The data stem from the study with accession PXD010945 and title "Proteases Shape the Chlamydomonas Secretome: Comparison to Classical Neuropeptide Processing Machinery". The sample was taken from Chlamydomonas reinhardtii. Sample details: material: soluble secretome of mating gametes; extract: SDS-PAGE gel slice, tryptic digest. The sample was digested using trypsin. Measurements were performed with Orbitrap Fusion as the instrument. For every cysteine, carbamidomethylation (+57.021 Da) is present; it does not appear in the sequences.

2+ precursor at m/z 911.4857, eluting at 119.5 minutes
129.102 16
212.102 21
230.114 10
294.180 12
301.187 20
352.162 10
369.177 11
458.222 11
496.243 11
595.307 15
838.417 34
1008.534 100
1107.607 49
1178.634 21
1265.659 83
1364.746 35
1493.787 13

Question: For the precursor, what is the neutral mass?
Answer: With 1.00728 as the proton mass, (m/z − 1.00728) × 2 = 1820.957 Da.

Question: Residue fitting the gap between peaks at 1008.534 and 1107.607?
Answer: Measured gap 99.073 versus residue mass 99.068: a match to valine (V).

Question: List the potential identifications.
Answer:
  ATGVEVSAVGLGSVVSDFK [almost certain, 99%]

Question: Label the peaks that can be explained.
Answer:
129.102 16 y1-H2O
212.102 21 b3-H2O
230.114 10 b3
294.180 12 y2
301.187 20 ?
352.162 10 ?
369.177 11 ?
458.222 11 b5
496.243 11 y4
595.307 15 y5
838.417 34 y8
1008.534 100 y10
1107.607 49 y11
1178.634 21 y12
1265.659 83 y13
1364.746 35 y14
1493.787 13 y15